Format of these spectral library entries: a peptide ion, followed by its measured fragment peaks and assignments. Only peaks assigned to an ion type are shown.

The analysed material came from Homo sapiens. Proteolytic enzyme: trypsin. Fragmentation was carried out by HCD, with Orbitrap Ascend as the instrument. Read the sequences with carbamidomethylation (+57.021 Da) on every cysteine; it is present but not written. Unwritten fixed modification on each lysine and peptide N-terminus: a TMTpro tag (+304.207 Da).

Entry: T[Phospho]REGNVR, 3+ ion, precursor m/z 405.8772
158.092 : 97 y1-NH3
175.119 : 405 y1
272.680 : 55 b2-H3PO4²⁺
274.187 : 35 y2
305.214 : 48 intact tag
357.188 : 26 y6-NH3²⁺
365.700 : 20 y6²⁺
373.218 : 1000 precursor-H3PO4³⁺
388.230 : 32 y3
422.733 : 136 b5-H3PO4²⁺
445.251 : 147 y4
472.266 : 25 b6-H3PO4²⁺
556.283 : 73 y5-H2O
574.293 : 182 y5
713.370 : 32 y6-NH3
Match confidence: almost certain, 99%

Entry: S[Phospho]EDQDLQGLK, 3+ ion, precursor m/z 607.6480
186.087 : 57 internal QG
242.150 : 74 internal LQ
244.092 : 76 internal DQ
299.171 : 46 internal LQG
305.214 : 91 intact tag
451.320 : 914 y1
503.278 : 173 b2-H3PO4
564.404 : 248 y2
618.306 : 262 b3-H3PO4
621.426 : 1000 y3
716.282 : 150 b3
731.474 : 54 y4-H2O
732.457 : 258 y4-NH3
746.363 : 128 b4-H3PO4
749.483 : 229 y4
844.340 : 75 b4
861.390 : 751 b5-H3PO4
941.356 : 37 b5-H2O
942.344 : 36 b5-NH3
959.367 : 762 b5
974.474 : 178 b6-H3PO4
1044.457 : 38 a6
1072.452 : 127 b6
1159.549 : 38 b8-H3PO4
Match confidence: almost certain, 99%

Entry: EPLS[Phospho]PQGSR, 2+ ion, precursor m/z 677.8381
175.119 : 33 y1
305.214 : 15 intact tag
319.172 : 15 y3
406.262 : 29 a1
434.257 : 204 b1
526.272 : 11 y5-H2O
527.255 : 15 y5-NH3
544.283 : 248 y5
613.303 : 16 y6-H3PO4
628.849 : 1000 precursor-H3PO4²⁺
644.392 : 13 b3
668.831 : 21 precursor-H2O²⁺
713.414 : 145 b4-H3PO4
823.440 : 198 y8-H3PO4
921.418 : 18 y8
938.524 : 17 b6-H3PO4
Match confidence: almost certain, 99%

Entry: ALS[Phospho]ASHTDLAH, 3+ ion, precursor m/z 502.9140
156.077 : 1000 y1
197.103 : 18 internal SH-CO
209.103 : 27 y2-H2O
225.098 : 22 internal SH
227.113 : 115 y2
305.213 : 19 intact tag
330.165 : 22 internal TDL
338.164 : 53 y6-H2O²⁺
340.197 : 51 y3
347.169 : 77 y6²⁺
354.140 : 19 internal HTD
376.251 : 116 b1
381.680 : 30 y7-H2O²⁺
390.685 : 17 y7²⁺
427.246 : 57 b6-H3PO4²⁺
455.225 : 39 y4
470.255 : 330 precursor-H3PO4³⁺
477.770 : 84 b7-H3PO4²⁺
489.335 : 43 b2
535.283 : 458 b8-H3PO4²⁺
538.262 : 41 y5-H2O
556.272 : 135 y5
558.357 : 46 b3-H3PO4
584.270 : 17 b8²⁺
591.826 : 161 b9-H3PO4²⁺
627.346 : 101 b10-H3PO4²⁺
629.394 : 95 b4-H3PO4
693.331 : 39 y6
716.426 : 245 b5-H3PO4
762.353 : 21 y7-H2O
780.362 : 27 y7
920.419 : 15 y9-H3PO4
1033.503 : 31 y10-H3PO4
Match confidence: almost certain, 98%

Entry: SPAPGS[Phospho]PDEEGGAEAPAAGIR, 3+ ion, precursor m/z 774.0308
141.102 : 25 internal PA-CO
169.097 : 24 internal PA
175.119 : 81 y1
201.087 : 24 internal AE
213.087 : 55 internal PD
240.134 : 22 internal APA
259.093 : 19 internal EE
292.680 : 23 y6²⁺
297.156 : 20 internal PAAG
322.080 : 44 internal PGS[Phospho]
342.130 : 52 internal PDE
345.225 : 39 y3
392.247 : 218 b1
416.262 : 29 y4
471.172 : 38 internal PDEE
487.299 : 23 y5
532.343 : 168 a3
534.160 : 68 internal PGS[Phospho]PD
560.337 : 1000 b3
567.325 : 30 y6-NH3
584.352 : 354 y6
655.389 : 276 y7
663.203 : 31 internal PGS[Phospho]PDE
714.412 : 31 b5
720.343 : 25 y15²⁺
766.421 : 20 y8-H2O
783.433 : 215 b6-H3PO4
784.432 : 306 y8
855.469 : 103 y9
912.490 : 170 y10
969.511 : 501 y11
995.514 : 27 b8-H3PO4
1080.544 : 28 y12-H2O
1098.555 : 140 y12
1124.556 : 20 b9-H3PO4
1209.588 : 32 y13-H2O
1227.599 : 57 y13
1342.626 : 33 y14
1439.678 : 22 y15
Match confidence: almost certain, 99%

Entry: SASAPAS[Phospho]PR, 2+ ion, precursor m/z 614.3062
175.119 : 36 y1
255.145 : 14 y2-NH3
272.171 : 201 y2
392.246 : 16 b1
463.283 : 10 b2
509.282 : 19 y5-H3PO4
550.315 : 30 b3
565.317 : 1000 precursor-H3PO4²⁺
593.357 : 11 a4
603.342 : 16 b4-H2O
621.353 : 71 b4
738.389 : 10 y8-H3PO4
789.442 : 11 b6
858.463 : 95 b7-H3PO4
Match confidence: almost certain, 99%